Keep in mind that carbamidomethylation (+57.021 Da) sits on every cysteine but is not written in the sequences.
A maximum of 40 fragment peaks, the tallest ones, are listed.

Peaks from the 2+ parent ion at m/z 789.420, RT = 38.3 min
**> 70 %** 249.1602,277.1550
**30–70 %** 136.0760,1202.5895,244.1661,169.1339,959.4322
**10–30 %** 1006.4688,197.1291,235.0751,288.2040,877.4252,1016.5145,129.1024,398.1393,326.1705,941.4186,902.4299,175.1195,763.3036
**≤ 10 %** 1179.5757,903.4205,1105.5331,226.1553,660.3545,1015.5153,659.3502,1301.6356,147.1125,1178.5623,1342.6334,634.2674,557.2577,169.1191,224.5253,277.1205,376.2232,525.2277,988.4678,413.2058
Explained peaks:
ion	m/z
y1	147.1125
y2	244.1661
y9	877.4252
y10	1006.4688
y11	1105.5331
y12	1202.5895
b2	277.1550
b3	376.2232
y1-18	129.1024
y2-18	226.1553
y10-18	988.4678
a2	249.1602
VP-28 internal	169.1339
VP internal	197.1291
PVE internal	326.1705
PVES internal	413.2058
PVESGS internal	557.2577
imm Y	136.0760
Rank 1: LYVPVESGSSLSDPK
Confidence: 90%
Modifications: none; Calculated mass: 1576.7985 Da; Share of listed intensity explained: 72%; Source protein: Phenol 2-monooxygenase (SMACR_03046, A0A8S8ZU06); Residues: 264-278; Order taken from the database: L1-Y2, S7-D13
Likely co-fragmented peptide: M[+15.9949]SYYLNEAANDLR [z=2] - y1 175.1195, b2 235.0751, y2 288.2040, b3 398.1393, y6 659.3502, y8 902.4299, y9 1015.5153

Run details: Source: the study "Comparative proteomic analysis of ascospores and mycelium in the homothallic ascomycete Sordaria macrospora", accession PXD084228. Species of origin: Sordaria macrospora. Conditions of this sample: genotype: wild type; medium: SWG medium. Digestion of the proteins employed trypsin. MS2 spectra: HCD, acquired on Q Exactive HF.